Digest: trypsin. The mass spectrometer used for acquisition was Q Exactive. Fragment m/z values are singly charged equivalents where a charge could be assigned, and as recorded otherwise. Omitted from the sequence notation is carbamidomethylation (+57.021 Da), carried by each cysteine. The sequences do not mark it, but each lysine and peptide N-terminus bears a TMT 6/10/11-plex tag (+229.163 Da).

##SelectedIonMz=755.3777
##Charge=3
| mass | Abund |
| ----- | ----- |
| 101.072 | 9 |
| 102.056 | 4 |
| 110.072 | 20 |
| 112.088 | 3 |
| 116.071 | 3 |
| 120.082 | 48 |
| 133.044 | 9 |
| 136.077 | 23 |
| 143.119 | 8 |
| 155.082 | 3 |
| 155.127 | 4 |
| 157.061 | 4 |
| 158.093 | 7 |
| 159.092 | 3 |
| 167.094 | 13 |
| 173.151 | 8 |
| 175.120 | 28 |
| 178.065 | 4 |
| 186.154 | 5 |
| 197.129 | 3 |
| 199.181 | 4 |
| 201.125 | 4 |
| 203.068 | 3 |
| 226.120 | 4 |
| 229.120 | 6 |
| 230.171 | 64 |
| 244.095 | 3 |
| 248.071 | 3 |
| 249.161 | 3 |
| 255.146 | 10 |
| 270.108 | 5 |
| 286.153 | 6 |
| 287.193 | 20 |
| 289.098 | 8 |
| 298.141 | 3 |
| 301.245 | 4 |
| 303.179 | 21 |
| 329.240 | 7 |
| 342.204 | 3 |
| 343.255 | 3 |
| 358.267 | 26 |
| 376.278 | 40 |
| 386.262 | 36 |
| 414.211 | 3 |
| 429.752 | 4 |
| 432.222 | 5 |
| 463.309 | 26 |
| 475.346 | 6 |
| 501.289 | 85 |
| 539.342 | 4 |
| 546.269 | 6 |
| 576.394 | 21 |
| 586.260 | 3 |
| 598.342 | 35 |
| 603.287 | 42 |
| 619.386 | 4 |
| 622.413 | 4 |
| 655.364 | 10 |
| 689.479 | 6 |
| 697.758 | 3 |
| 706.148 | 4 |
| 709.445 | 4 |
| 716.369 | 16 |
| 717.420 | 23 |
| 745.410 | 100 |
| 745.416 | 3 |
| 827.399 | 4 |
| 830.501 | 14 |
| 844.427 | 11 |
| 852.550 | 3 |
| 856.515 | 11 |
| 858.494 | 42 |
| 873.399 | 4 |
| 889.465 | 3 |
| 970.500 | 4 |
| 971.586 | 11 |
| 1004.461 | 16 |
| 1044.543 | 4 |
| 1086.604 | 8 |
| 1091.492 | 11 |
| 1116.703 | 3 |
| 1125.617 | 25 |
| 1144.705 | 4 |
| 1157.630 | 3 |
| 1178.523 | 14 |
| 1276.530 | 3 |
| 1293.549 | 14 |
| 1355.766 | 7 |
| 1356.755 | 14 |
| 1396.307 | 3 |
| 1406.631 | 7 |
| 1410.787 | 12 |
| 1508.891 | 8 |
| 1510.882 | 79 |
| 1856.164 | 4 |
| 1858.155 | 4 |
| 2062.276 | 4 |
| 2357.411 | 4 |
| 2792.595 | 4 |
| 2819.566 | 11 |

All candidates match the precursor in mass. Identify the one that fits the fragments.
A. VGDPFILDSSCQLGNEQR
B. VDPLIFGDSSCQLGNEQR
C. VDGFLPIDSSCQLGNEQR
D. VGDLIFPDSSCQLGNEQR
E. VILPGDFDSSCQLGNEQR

Which one? A, VGDPFILDSSCQLGNEQR. Matches among the b and y ions: 20 for A, 14 for B, 17 for C, 16 for D and 14 for E.

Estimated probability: 0.99
Ions assigned: [(101.072, "immonium Q"), (102.056, "immonium E"), (112.088, "immonium R-NH3"), (120.082, "immonium F"), (133.044, "immonium C(cam)"), (158.093, "y1-NH3"), (175.120, "y1"), (201.125, "int(LD-CO)"), (203.068, "int(DS)"), (229.120, "int(LD)"), (230.171, "cleaved tag"), (244.095, "int(NE)"), (248.071, "int(SC)"), (270.108, "int(GDP)"), (286.153, "y2-NH3"), (289.098, "int(CQ)"), (301.245, "a1"), (303.179, "y2"), (329.240, "b1"), (342.204, "int(ILD)"), (358.267, "a2"), (386.262, "b2"), (414.211, "y3-H2O"), (432.222, "y3"), (501.289, "b3"), (546.269, "y4"), (586.260, "y5-NH3"), (598.342, "b4"), (603.287, "y5"), (716.369, "y6"), (717.420, "a5"), (745.410, "b5"), (827.399, "y7-NH3"), (830.501, "a6"), (844.427, "y7"), (858.494, "b6"), (971.586, "b7"), (1004.461, "y8"), (1086.604, "b8"), (1091.492, "y9"), (1178.523, "y10"), (1276.530, "y11-NH3"), (1293.549, "y11"), (1406.631, "y12")]